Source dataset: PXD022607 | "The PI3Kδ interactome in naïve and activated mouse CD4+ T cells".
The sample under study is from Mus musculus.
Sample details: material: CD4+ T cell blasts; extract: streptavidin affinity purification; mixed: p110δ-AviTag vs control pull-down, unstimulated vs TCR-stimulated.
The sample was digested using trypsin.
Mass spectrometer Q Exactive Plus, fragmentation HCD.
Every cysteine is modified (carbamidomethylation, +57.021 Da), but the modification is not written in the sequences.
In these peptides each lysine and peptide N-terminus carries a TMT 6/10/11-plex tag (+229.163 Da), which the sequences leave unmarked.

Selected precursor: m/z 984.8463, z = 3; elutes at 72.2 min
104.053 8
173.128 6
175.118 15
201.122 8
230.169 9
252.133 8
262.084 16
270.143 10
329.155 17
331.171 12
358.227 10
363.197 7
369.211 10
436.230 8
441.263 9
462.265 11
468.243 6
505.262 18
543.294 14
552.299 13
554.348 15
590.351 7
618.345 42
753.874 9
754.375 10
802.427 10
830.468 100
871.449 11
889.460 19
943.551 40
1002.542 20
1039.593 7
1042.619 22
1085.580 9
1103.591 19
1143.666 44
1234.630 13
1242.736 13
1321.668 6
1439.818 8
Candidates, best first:
- QM(+15.99)LPSSITMSQGGM(+15.99)VTVIPATVVTSR (confidence 99%)
Theoretical neutral mass: 2951.5333 Da
Mass error: -5.5 ppm
Share of listed intensity explained: 86%
From protein: TOX high mobility group box family member 4 (Tox4, Q8BU11)
Location: 373-398
Precursor neutral mass: 2951.517 Da
Explained peaks:
- 104.053: imm M
- 173.128: internal SI-CO
- 175.118: y1+
- 201.122: internal SI
- 230.169: whole tag
- 252.133: internal PAT-H2O
- 262.084: internal GGM(+15.99)
- 270.143: internal PAT
- 358.227: b1+
- 363.197: y3+
- 369.211: internal PATV
- 441.263: b2-CH4SO+
- 462.265: y4+
- 505.262: b2+
- 554.348: b3-CH4SO+
- 590.351: a3+
- 618.345: b3+
- 802.427: b5+
- 830.468: y8+
- 871.449: b6-H2O+
- 889.460: b6+
- 943.551: y9+
- 1002.542: b7+
- 1039.593: b8-CH4SO+
- 1042.619: y10+
- 1085.580: b8-H2O+
- 1103.591: b8+
- 1143.666: y11+
- 1234.630: b9+
- 1242.736: y12+
- 1321.668: b10+
- 1439.818: y15-CH4SO+